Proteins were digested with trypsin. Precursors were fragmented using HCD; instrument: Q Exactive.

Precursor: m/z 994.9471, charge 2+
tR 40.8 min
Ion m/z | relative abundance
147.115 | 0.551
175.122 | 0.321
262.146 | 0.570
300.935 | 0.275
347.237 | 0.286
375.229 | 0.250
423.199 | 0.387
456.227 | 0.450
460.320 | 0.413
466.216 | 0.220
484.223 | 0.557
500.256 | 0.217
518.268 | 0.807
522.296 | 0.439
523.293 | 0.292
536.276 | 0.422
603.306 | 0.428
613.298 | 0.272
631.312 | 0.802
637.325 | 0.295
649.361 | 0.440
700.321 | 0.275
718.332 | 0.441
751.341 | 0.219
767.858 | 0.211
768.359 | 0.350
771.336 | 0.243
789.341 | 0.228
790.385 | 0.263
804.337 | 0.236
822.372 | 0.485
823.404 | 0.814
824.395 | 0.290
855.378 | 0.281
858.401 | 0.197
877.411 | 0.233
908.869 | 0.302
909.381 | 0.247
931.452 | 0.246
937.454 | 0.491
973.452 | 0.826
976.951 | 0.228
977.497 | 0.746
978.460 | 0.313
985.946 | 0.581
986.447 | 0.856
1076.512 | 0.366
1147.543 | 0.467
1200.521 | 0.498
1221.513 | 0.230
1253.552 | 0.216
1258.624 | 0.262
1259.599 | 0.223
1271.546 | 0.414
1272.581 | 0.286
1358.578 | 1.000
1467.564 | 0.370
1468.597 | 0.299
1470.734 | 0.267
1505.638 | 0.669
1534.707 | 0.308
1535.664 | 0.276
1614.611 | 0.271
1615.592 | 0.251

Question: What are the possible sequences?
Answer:
1) ATSSHFSASEESMDFLDK [99%]

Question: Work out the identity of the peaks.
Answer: 147.115 is y1 | 375.229 is y3 | 484.223 is b5 | 522.296 is y4 | 637.325 is y5 | 751.341 is y6-NH3 | 768.359 is y6 | 771.336 is b8-H2O | 789.341 is b8 | 855.378 is y7 | 1200.521 is y10 | 1221.513 is b12 | 1253.552 is y11-H2O | 1271.546 is y11 | 1358.578 is y12 | 1467.564 is b14 | 1505.638 is y13 | 1614.611 is b15

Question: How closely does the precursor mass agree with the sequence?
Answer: Against the calculated m/z of 994.9307, the error is +16.4 ppm.